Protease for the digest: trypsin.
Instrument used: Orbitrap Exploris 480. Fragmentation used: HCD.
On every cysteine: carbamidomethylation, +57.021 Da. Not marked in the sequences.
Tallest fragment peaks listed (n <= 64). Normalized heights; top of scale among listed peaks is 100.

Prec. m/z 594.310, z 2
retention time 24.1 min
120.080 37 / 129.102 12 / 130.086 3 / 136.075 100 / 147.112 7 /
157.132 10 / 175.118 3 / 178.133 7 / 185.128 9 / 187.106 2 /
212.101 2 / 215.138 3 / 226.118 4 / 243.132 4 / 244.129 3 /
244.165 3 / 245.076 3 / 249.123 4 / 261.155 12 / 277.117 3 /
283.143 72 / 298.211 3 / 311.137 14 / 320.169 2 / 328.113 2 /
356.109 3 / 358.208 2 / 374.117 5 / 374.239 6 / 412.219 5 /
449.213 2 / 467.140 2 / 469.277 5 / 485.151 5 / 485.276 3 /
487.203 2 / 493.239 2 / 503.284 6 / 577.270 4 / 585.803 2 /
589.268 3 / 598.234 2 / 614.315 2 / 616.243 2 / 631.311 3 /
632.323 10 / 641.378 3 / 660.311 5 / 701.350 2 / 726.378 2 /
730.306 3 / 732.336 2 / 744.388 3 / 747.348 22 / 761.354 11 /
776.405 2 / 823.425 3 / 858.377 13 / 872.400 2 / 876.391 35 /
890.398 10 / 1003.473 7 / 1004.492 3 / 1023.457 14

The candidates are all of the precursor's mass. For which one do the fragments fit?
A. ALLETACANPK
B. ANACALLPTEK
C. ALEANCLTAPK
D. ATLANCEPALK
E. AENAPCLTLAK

A: ALLETACANPK. For the b and y ions, the match counts are 10 for A, 1 for B, 4 for C, 1 for D and 1 for E.

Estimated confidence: confident
Interpreted peaks: 129.102 y1-H2O; 130.086 y1-NH3; 147.112 y1; 157.132 a2; 185.128 b2; 244.165 y2; 298.211 b3; 358.208 y3; 412.219 y4-NH3; 493.239 y9-H2O^2+; 589.268 y5; 660.311 y6; 761.354 y7; 872.400 y8-H2O; 890.398 y8; 1003.473 y9